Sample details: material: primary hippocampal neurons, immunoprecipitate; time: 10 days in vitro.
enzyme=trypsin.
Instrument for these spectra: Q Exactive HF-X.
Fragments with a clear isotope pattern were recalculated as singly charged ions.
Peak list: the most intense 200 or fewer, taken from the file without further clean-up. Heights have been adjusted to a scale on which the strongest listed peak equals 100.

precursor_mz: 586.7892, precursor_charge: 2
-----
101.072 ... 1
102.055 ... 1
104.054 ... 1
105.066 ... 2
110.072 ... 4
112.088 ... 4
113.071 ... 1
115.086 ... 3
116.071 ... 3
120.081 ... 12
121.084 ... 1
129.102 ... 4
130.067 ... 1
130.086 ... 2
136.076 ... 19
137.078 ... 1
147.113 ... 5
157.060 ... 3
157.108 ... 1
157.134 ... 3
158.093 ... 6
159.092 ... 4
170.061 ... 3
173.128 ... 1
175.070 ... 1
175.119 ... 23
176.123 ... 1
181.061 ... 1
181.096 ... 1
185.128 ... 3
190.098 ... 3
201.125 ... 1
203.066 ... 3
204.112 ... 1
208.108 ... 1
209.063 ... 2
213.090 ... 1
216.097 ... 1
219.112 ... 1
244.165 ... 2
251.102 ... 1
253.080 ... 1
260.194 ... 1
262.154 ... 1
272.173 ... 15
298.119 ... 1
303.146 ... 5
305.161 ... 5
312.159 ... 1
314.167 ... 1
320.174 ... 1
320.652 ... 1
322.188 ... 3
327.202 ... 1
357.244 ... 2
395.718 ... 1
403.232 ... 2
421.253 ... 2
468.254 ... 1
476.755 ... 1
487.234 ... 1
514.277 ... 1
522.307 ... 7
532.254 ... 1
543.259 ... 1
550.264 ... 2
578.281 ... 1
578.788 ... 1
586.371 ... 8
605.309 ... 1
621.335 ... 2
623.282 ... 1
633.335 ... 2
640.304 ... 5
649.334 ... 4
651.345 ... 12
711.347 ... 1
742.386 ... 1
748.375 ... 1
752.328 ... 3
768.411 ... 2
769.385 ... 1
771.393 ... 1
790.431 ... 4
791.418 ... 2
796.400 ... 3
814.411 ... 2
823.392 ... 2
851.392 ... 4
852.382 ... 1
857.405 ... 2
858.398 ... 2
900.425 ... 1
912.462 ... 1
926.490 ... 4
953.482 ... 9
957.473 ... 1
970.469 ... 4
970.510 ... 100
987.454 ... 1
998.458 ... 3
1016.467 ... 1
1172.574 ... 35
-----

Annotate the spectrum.
175.119: y1; 322.188: y2; 421.253: y3; 522.307: y4; 651.345: y5; 970.510: y7; 203.066: b2; 752.328: b6; 851.392: b7; 998.458: b8; 157.108: y1-H2O; 158.093: y1-NH3; 305.161: y2-NH3; 633.335: y5-H2O; 790.431: y6-NH3; 395.718: y6-NH3^2; 953.482: y7-NH3; 476.755: y7-H2O^2; 175.070: a2; 823.392: a7; 970.469: a8; 578.281: precursor-NH3^2; 1172.574: precursor; 173.128: internal TV-CO; 201.125: internal TV; 320.174: internal YR; 550.264: internal YRET; 102.055: imm(E); 112.088: imm(R-NH3); 120.081: imm(F); 136.076: imm(Y); 121.084: imm(F) M+1; 137.078: imm(Y) M+1; 176.123: y1 M+1; 578.788: precursor-NH3^2 M+1

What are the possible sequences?
SDYRETVFR
Match confidence: firm

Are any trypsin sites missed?
1 found, after R4.

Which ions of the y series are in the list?
y1, y2, y3, y4, y5 and y7.